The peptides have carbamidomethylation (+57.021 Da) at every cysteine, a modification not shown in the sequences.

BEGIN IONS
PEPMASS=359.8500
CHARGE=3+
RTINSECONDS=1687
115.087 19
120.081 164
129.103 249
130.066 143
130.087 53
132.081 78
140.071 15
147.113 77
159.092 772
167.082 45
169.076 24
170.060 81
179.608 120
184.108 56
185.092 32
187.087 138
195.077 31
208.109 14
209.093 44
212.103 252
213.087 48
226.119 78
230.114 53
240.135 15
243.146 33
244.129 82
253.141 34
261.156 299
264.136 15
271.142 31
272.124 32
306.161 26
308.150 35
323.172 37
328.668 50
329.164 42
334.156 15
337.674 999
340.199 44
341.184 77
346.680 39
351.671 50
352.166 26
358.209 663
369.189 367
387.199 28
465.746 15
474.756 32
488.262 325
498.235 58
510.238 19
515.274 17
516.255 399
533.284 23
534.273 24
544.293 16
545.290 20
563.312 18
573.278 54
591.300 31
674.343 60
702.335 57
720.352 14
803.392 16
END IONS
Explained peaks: 147.113 [y1], 261.156 [y2], 358.209 [y3], 179.608 [y3++], 544.293 [y4], 474.756 [y7++], 129.103 [y1-H2O], 130.087 [y1-NH3], 243.146 [y2-H2O], 244.129 [y2-NH3], 340.199 [y3-H2O], 341.184 [y3-NH3], 264.136 [y4-NH3++], 337.674 [y5-NH3++], 465.746 [y7-H2O++], 185.092 [b3-H2O++], 351.671 [b5-H2O++], 184.108 [internal PN-CO], 212.103 [internal PN], 306.161 [internal FW-CO], 334.156 [internal FW], 120.081 [imm. F], 159.092 [imm. W]
ID: EEKFWPNK
P(correct): 99%
Modified residues: none; Molecular formula: C51H72N12O14; Calculated monoisotopic mass: 1076.5291 Da; Mass error: -0.9 ppm; Matched intensity: 61%; Residues whose order the peaks leave open: E2-F4

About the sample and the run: Sample species: Homo sapiens. Digestion protease: trypsin. Dissociation method: HCD.